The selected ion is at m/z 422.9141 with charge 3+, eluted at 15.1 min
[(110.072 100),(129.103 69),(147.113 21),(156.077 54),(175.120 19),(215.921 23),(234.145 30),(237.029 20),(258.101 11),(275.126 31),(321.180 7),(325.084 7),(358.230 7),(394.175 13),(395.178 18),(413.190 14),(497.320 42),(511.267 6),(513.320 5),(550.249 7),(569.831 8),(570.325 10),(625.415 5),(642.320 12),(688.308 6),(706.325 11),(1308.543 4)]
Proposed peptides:
  KTSTSHKPPRK [90%]
PTMs: none
Bond coverage: 3 of 10
Species: Mus musculus
Observed mass: 1265.720 Da
Peaks accounted for: 110.072 (imm. H), 129.103 (y1-H2O), 147.113 (y1), 497.320 (y4), 625.415 (y5), 642.320 (b6)

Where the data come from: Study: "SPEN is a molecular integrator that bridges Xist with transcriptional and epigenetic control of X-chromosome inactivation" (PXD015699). Biological source: Mus musculus. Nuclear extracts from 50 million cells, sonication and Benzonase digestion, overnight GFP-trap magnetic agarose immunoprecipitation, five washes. Sample conditions: material: nuclear extract; extract: GFP-trap immunoprecipitate. Protein cleavage by trypsin. MS/MS on Q Exactive HF-X, fragmentation by HCD.